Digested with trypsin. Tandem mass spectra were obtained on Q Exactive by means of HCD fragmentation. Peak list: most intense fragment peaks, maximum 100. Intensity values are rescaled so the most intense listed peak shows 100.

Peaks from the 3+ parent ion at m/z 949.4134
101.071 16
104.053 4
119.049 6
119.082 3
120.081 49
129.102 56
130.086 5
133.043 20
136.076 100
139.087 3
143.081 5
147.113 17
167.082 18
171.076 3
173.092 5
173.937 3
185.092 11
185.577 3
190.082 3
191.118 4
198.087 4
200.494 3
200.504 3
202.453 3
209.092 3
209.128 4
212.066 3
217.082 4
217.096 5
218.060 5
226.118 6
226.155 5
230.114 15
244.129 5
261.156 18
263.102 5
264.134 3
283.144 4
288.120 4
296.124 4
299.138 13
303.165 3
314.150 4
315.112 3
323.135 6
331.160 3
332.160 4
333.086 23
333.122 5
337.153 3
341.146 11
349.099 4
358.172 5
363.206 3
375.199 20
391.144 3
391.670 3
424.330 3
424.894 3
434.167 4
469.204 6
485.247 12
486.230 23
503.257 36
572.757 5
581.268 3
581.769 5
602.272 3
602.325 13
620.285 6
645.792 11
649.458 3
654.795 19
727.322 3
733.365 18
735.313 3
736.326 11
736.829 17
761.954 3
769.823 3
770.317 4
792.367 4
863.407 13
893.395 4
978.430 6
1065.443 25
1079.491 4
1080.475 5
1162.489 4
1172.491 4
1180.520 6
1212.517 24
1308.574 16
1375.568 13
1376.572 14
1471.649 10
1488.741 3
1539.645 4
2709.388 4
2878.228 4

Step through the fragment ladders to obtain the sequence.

Precursor neutral mass is 2845.218 Da (m/z 949.4134, charge state 3+).

y series | from C-terminus | start H2O + H+ (19.018):
y1 147.113: +128.095 = K
y2 261.156: +114.043 = N
y3 375.199: +114.043 = N
y4 503.257: +128.058 = Q
y5 602.325: +99.068 = V
y6 733.365: +131.040 = M
y7 893.395: +160.030 = C(+57.02)
y9 1065.443: +172.048 = possibly D + G (order not shown)
y10 1212.517: +147.074 = F
y11 1375.568: +163.051 = Y
How far from the last y ion to MH+? 1470.66 = an unread stretch

The b ions, taken from the N-terminus, build up from a proton (1.007):
b2 226.155: +225.148 = possibly K + P (order not shown)
b? 620.285: +394.130 = an unread stretch
b? 792.367: +172.082 = possibly A + T (order not shown)
b? 863.407: +71.040 = A
b? 978.430: +115.023 = D
b? 1079.491: +101.061 = T
b? 1180.520: +101.029 = T
b? 1308.574: +128.054 = Q
b? 1471.649: +163.075 = Y

Together the steps give [225.148 Da][394.130 Da][172.082 Da]ADTTQYYF[172.048 Da]C[+57.0215]MVQNNK, with each open stretch written as its mass.

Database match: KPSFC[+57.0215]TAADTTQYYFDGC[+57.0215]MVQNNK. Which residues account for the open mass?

225.148: KP, 225.148 by calculation
394.130: SFC[+57.0215], 394.131 by calculation
172.082: TA, 172.085 by calculation
172.048: DG, 172.048 by calculation
Calculated mass 2845.215 Da; observed 2845.218 Da.

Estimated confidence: 0.99
Marked peaks: 101.071 [Imm-Q]; 104.053 [Imm-M]; 120.081 [Imm-F]; 129.102 [y1-H2O]; 130.086 [y1-NH3]; 133.043 [Imm-C(cam)]; 136.076 [Imm-Y]; 143.081 [int(AA)]; 147.113 [y1]; 167.082 [int(PS-H2O)]; 173.092 [int(TA)]; 185.092 [int(PS)]; 209.128 [b2-NH3]; 217.082 [int(DT)]; 218.060 [int(GC[+57.0215])]; 226.155 [b2]; 230.114 [int(TQ)]; 244.129 [y2-NH3]; 261.156 [y2]; 263.102 [int(FD)]; 288.120 [int(ADT)]; 314.150 [int(PSF-H2O)]; 315.112 [int(C[+57.0215]TA-H2O)]; 331.160 [int(TTQ)]; 332.160 [int(PSF)]; 333.086 [int(DGC[+57.0215])]; 333.122 [int(C[+57.0215]TA)]; 349.099 [int(GC[+57.0215]M)]; 358.172 [y3-NH3]; 375.199 [y3]; 391.144 [int(C[+57.0215]MV)]; 485.247 [y4-H2O]; 486.230 [y4-NH3]; 503.257 [y4]; 581.769 [b11-H2O^2]; 602.272 [b5-H2O]; 602.325 [y5]; 620.285 [b5]; 645.792 [b12-H2O^2]; 654.795 [b12^2]; 727.322 [b13-H2O^2]; 733.365 [y6]; 736.326 [b13^2]; 736.829 [b13^2+i]; 769.823 [y12^2]; 792.367 [b7]; 863.407 [b8]; 893.395 [y7]; 978.430 [b9]; 1065.443 [y9]; 1079.491 [b10]; 1172.491 [b20^2]; 1180.520 [b11]; 1212.517 [y10]; 1308.574 [b12]; 1375.568 [y11]; 1376.572 [y11+i]; 1471.649 [b13]